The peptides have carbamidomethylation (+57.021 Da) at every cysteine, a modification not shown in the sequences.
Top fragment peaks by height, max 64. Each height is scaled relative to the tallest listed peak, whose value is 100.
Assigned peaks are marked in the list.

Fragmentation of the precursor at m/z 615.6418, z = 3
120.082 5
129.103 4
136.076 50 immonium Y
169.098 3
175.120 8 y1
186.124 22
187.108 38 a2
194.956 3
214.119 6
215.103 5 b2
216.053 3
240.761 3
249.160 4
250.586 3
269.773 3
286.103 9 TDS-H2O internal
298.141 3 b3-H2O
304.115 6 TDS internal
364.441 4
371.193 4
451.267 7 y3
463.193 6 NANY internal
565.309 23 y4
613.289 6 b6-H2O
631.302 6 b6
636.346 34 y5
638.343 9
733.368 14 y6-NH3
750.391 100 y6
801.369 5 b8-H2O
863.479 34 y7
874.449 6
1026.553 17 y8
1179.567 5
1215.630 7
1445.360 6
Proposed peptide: N(+0.98)VTDSLSTYINANYIR - good
Modified residues: deamidation on N1
Elemental formula: C80H125N21O29
Calculated monoisotopic mass: 1843.8952 Da
Error: +4.5 ppm

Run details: The analysed material came from Homo sapiens. The digest was prepared with trypsin. MS2 fragmentation method: HCD.